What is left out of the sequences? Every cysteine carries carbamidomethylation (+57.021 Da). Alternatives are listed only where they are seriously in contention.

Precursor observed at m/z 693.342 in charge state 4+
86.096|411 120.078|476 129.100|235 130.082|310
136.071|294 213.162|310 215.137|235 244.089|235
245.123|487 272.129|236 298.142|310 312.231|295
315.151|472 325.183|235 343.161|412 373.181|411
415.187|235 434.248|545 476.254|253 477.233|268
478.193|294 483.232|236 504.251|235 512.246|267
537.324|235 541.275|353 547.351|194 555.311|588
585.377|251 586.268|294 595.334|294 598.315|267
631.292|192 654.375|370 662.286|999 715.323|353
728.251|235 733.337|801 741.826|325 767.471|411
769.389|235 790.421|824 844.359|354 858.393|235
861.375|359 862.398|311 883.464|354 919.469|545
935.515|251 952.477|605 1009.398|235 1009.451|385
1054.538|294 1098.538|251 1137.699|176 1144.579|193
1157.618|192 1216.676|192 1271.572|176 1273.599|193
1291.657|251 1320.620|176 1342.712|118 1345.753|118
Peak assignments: y4 at 434.248, y7 at 790.421, y8 at 919.469, b3 at 244.089, b4 at 343.161, b6 at 555.311, b7 at 654.375, b8 at 767.471, y11-H2O at 1273.599, immonium L/I at 86.096, immonium F at 120.078
ID: AGDVVLVIPFQNPEEQDEGWLMGVK
Reliability: 90%
Chemical formula: C125H192N30O39S
Monoisotopic mass: 2769.3684 Da
Intensity explained: 24%
Cleavages seen: 8 of 24
Source protein: Myc box-dependent-interacting protein 1 (BIN1, O00499)
Neutral mass: 2769.339 Da
Order not fixed by the main ion series: A1-D3, V5-L6, P9-D17, G19-L21, M22-K25

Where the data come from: The sample was sourced from Homo sapiens. Sample conditions: material: induced pluripotent stem cells; strain: 32R1-P32. The proteins were cleaved with trypsin. Spectra were acquired on TripleTOF 5600.